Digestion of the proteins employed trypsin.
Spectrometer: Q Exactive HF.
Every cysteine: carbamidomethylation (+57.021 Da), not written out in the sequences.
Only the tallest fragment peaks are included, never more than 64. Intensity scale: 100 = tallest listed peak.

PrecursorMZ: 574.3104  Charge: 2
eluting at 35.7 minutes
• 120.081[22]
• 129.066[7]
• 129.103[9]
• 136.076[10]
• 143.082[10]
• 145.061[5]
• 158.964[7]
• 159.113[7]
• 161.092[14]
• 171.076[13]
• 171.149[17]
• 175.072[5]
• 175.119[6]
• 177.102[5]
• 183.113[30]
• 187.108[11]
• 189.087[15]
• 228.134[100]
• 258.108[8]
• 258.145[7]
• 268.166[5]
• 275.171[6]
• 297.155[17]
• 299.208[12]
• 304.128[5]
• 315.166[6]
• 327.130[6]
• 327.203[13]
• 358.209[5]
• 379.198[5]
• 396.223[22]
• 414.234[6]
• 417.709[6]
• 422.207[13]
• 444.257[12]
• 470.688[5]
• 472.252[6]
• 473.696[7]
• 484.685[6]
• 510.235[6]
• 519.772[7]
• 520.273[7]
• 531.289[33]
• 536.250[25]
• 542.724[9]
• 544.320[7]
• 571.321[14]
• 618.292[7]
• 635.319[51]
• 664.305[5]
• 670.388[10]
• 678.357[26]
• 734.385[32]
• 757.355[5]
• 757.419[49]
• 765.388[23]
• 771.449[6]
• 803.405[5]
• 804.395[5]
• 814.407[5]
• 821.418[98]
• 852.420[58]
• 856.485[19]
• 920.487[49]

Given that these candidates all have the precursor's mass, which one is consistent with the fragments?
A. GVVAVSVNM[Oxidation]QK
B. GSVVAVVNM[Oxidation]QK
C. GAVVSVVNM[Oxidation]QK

Option C. Matching the b and y ions to the spectrum gives 6 for A, 7 for B and 11 for C.

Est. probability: 99%
Fragment annotation: y2 (275.171), y3 (422.207), y4 (536.250), y5 (635.319), y6 (734.385), y7 (821.418), y8 (920.487), b2 (129.066), b3 (228.134), b4 (327.203), b5 (414.234), y1-H2O (129.103), y2-NH3 (258.145), y3-CH4SO (358.209), y4-CH4SO (472.252), y5-CH4SO (571.321), y5-NH3 (618.292), y6-CH4SO (670.388), y7-CH4SO (757.419), y7-H2O (803.405), y7-NH3 (804.395), y8-CH4SO (856.485), b5-H2O (396.223), a4 (299.208), int. VS-CO (159.113), int. VS (187.108)